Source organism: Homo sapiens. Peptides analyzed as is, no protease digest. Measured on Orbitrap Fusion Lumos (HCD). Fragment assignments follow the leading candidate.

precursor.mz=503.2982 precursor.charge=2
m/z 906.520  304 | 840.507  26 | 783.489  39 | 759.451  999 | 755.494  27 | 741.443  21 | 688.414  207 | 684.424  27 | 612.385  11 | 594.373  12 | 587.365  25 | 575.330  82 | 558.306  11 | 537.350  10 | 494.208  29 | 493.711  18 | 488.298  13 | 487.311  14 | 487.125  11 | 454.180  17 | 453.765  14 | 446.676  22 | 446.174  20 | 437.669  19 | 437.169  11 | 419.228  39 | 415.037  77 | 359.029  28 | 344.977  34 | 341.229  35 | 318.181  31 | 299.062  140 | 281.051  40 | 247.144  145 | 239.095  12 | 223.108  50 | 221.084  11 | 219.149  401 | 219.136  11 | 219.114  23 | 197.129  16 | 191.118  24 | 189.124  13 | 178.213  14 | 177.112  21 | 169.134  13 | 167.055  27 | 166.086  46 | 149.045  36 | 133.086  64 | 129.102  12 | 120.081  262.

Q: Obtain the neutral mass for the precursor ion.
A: The neutral mass is 1004.582 Da, from (m/z − 1.00728) × 2.

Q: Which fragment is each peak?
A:
  120.08 Imm-F
  166.09 y1
  169.13 internal PV-CO
  191.12 internal FA-CO
  197.13 internal PV
  219.11 internal FA
  219.15 a2
  223.11 y2
  247.14 b2
  318.18 b3
  341.23 internal ALR
  419.23 y4
  453.77 y8++
  488.30 internal FALR
  558.31 y5-NH3
  575.33 y5
  587.37 b5
  684.42 b6
  688.41 y6
  755.49 a7
  759.45 y7
  783.49 b7
  840.51 b8
  906.52 y8

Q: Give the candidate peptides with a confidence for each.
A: VFALRPVGF
ID confidence: confident

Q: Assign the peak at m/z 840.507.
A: m/z 840.507 is b8: the first 8 residues (VFALRPVG), charge 1+.

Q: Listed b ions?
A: b2, b3, b5, b6, b7 and b8.

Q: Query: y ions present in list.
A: y1, y2, y4, y5, y6, y7 and y8.

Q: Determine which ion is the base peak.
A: The peak at m/z 759.451 comes from y7, that is, the last 7 residues (ALRPVGF), charge 1+.